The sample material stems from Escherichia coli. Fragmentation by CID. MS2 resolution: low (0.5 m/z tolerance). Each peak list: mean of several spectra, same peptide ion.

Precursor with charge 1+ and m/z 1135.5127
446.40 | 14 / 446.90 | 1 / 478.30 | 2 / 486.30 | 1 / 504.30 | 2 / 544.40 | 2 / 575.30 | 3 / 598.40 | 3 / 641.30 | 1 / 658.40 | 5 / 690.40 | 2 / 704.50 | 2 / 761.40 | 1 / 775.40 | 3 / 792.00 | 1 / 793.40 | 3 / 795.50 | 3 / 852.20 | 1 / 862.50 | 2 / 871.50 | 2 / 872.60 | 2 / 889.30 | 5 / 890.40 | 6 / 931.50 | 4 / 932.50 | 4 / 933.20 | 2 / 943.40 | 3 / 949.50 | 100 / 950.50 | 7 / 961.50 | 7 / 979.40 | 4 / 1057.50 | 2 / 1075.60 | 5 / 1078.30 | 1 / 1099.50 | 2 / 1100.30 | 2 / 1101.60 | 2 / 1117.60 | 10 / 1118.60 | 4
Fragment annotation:
mz,ion
446.40,y4
658.40,y6
795.50,y7
949.50,y9
1117.60,precursor-H2O
950.50,y9 13C
Top candidate: GEPGHPDAEAR
Certainty: very strong, 99%
Mods: none; Monoisotopic mass: 1134.5054 Da; Explained intensity: 61%; Source protein: D-galactose/methyl-galactoside binding periplasmic protein MglB (mglB, P0AEE5); Protein positions: 171-181